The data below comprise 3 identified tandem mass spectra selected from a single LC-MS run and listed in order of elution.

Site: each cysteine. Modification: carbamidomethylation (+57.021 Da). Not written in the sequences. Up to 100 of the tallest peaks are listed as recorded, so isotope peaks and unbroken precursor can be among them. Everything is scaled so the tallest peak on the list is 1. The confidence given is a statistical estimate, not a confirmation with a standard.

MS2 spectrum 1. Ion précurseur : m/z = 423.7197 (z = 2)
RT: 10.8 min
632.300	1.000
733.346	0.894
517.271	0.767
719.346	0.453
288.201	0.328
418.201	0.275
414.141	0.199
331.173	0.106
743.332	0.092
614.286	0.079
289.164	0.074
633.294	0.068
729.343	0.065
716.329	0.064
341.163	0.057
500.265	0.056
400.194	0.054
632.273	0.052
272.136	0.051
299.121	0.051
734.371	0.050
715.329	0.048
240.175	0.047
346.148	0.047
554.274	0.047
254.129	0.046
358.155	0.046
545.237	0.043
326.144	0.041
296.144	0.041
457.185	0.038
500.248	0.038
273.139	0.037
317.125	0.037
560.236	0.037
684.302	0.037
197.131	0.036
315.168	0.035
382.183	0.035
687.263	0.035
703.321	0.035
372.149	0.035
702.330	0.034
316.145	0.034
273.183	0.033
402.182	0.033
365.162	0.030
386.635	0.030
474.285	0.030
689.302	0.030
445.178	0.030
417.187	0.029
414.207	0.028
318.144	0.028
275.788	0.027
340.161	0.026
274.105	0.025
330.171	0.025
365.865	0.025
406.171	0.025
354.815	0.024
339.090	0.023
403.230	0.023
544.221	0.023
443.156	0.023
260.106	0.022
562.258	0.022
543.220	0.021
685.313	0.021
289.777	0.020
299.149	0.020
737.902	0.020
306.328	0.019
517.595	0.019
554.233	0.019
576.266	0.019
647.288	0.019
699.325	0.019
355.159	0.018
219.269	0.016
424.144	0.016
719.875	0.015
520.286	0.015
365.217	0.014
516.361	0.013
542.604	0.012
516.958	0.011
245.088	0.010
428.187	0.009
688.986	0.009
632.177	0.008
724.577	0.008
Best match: LTDVEGGR
Reliability: 0.99
PTMs: none
Cleavages seen: 5 of 7
Protein: Flagellar hook-associated protein 1 (flaN, A0A0H3C503)
Protein's organism: Caulobacter vibrioides
Order not shown by the fragments: G6-R8
Peaks accounted for: 289.16 (y3) | 418.20 (y4) | 517.27 (y5) | 632.30 (y6) | 733.35 (y7) | 330.17 (b3) | 272.14 (y3-17) | 400.19 (y4-18) | 500.25 (y5-17) | 614.29 (y6-18) | 715.33 (y7-18) | 716.33 (y7-17) | 197.13 (b2-18)

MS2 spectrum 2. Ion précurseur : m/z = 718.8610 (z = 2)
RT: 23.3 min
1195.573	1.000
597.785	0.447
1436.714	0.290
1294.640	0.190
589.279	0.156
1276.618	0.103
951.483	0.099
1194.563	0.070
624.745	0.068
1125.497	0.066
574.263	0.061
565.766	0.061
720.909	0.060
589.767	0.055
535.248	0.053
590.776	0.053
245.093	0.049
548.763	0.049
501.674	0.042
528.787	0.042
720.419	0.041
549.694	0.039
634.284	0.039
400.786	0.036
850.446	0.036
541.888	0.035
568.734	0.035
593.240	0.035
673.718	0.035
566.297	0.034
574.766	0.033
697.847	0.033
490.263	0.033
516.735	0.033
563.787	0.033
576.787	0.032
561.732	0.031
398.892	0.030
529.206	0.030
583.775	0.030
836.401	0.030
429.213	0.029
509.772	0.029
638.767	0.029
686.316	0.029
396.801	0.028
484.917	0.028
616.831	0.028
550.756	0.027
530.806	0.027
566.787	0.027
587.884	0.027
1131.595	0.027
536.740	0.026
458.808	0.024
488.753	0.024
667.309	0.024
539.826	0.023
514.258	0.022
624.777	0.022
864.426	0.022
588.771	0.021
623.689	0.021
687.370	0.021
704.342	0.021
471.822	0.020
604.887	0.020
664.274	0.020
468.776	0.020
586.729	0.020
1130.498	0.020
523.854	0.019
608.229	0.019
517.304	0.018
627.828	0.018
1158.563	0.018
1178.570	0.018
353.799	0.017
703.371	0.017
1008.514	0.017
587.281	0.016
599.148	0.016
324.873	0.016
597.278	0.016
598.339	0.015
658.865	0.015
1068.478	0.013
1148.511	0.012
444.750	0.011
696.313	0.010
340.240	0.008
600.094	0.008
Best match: AAVPM(ox)TFDAAGKNK
Reliability: 0.90
PTMs: oxidation on M5
Cleavages seen: 6 of 13
Protein: Vitamin B12 receptor (CCNA_01826, A0A0H3C7I0)
Protein's organism: Caulobacter vibrioides
Order not shown by the fragments: P4-M5, D8-A9, A10-K14
Peaks accounted for: 517.30 (y5) | 703.37 (y7) | 850.45 (y8) | 951.48 (y9) | 1195.57 (y11) | 1294.64 (y12) | 587.28 (b6) | 589.28 (y11-18^2+) | 1276.62 (y12-18) | 1158.56 (b12-18) | 1436.71 (precursor)

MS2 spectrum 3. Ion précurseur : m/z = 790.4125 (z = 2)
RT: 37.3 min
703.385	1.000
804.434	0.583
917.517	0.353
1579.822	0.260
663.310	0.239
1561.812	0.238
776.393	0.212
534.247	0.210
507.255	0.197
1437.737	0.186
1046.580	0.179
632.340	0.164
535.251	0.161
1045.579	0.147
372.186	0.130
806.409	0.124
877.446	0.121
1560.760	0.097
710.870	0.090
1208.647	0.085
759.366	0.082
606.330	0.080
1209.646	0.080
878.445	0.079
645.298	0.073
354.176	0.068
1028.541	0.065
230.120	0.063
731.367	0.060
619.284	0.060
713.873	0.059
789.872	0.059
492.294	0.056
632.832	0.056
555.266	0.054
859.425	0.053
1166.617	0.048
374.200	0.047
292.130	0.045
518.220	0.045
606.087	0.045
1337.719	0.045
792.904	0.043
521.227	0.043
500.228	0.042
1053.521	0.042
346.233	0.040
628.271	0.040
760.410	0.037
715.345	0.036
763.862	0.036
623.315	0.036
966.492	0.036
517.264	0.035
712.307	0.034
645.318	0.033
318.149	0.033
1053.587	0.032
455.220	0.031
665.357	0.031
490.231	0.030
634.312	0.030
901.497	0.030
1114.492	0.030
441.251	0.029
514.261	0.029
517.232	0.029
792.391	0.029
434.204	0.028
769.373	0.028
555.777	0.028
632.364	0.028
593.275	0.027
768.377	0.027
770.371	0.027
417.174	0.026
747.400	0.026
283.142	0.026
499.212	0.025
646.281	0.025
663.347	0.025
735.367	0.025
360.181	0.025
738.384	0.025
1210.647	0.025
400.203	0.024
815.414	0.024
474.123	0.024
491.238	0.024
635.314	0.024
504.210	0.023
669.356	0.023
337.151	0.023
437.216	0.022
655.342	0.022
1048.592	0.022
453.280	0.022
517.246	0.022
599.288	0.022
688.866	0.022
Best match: AATQYQLTPNFGLR
Reliability: 0.99
PTMs: none
Cleavages seen: 8 of 13
Protein: TonB-dependent outer membrane receptor (CCNA_01149, A0A0H3C8R7)
Protein's organism: Caulobacter vibrioides
Order not shown by the fragments: T3-Q4, F11-R14
Peaks accounted for: 492.29 (y4) | 606.33 (y5) | 703.39 (y6) | 804.43 (y7) | 917.52 (y8) | 1045.58 (y9) | 1208.65 (y10) | 1437.74 (y12) | 372.19 (b4) | 663.31 (b6) | 776.39 (b7) | 877.45 (b8) | 1028.54 (y9-17) | 710.87 (y12-17^2+) | 354.18 (b4-18) | 517.25 (b5-18) | 518.22 (b5-17) | 645.30 (b6-18) | 646.28 (b6-17) | 759.37 (b7-17) | 859.43 (b8-18) | 635.31 (a6) | 1579.82 (precursor) | 292.13 (QY internal) | 878.45 (b8 M+1) | 1046.58 (y9 M+1) | 1209.65 (y10 M+1) | 1210.65 (y10 M+2)

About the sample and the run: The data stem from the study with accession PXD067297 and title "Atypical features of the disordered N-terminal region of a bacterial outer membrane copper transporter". Sample source (organism): Caulobacter vibrioides NA1000. Sample conditions: strain: NA1000; medium: PYE. The protein sample was treated with trypsin for digestion. Spectra from timsTOF Pro.